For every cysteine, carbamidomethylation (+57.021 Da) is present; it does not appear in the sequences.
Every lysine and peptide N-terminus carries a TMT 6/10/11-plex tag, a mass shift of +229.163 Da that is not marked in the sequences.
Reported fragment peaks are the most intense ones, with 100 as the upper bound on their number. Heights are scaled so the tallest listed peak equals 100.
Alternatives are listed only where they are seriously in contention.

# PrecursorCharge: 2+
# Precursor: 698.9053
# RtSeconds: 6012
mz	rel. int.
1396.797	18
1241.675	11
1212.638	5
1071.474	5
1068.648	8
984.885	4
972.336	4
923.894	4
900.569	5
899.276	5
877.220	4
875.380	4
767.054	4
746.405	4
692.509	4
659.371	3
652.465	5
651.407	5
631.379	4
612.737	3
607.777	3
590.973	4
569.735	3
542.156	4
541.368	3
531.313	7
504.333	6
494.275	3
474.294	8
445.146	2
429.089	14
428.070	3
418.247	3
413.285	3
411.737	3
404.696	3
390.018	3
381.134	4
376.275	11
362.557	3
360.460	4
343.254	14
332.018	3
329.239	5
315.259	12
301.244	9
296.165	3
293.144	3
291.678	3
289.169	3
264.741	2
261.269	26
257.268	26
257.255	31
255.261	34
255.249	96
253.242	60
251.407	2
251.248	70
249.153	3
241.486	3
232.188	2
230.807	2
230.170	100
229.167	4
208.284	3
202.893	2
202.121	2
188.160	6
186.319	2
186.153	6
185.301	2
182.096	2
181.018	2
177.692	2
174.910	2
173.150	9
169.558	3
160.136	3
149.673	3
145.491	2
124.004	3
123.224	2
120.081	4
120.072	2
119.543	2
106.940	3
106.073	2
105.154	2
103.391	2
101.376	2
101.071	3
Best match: IMGQSFQK (90%)
Modified residues: only the fixed ones
Theoretical neutral mass: 1395.7950 Da
Mass error: +0.7 ppm
Matched intensity: 25%
Bond coverage: 7 of 7
Protein: Beta-carotene 15, 15-dioxygenase 2, like (A0A3Q2DVE1)
Species: Cyprinodon variegatus
Observed mass: 1395.796 Da
Peak labels: {"intact tag": 230.170, "parent": 1396.797, "b1": 343.254, "a1": 315.259, "y1": 376.275, "b2": 474.294, "b3": 531.313, "y2": 504.333, "y3": 651.407, "a4": 631.379, "b5": 746.405, "imm(F)": 120.081, "b4": 659.371, "imm(Q)": 101.071}

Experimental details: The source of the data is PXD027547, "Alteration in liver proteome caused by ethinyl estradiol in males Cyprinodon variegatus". Organism(s): Cyprinodon variegatus. Conditions of this sample: run type: fraction series; material: liver; sex: male; TMT mix: 5 ethinyl estradiol 100 ng/L pools and 5 solvent control (DMSO) pools; time: 7 days exposure. Enzyme: trypsin. Acquisition instrument: LTQ Orbitrap Elite.